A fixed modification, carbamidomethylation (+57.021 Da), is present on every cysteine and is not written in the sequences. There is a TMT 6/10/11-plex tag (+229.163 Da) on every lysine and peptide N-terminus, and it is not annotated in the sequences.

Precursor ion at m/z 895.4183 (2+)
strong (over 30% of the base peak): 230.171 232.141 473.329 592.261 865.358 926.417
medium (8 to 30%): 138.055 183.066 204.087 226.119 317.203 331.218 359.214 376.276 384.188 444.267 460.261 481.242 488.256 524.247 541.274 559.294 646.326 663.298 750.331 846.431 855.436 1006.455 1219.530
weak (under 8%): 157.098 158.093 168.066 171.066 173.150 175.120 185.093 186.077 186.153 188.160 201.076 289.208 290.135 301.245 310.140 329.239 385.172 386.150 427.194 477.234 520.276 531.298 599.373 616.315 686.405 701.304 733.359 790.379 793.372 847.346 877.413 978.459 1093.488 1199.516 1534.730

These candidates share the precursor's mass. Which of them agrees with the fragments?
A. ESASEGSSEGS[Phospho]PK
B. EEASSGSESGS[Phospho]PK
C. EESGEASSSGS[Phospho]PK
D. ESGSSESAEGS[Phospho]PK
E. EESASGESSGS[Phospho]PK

B.

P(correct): 98%
Identified fragments:
230.171	tag ion
331.218	a1
359.214	b1
376.276	y1
460.261	a2
473.329	y2
488.256	b2
531.298	a3
559.294	b3
599.373	y4-H3PO4
646.326	b4
686.405	y5-H3PO4
733.359	b5
790.379	b6
846.431	precursor-H3PO4++
877.413	b7
978.459	a8
1006.455	b8
1093.488	b9
1219.530	b11-H3PO4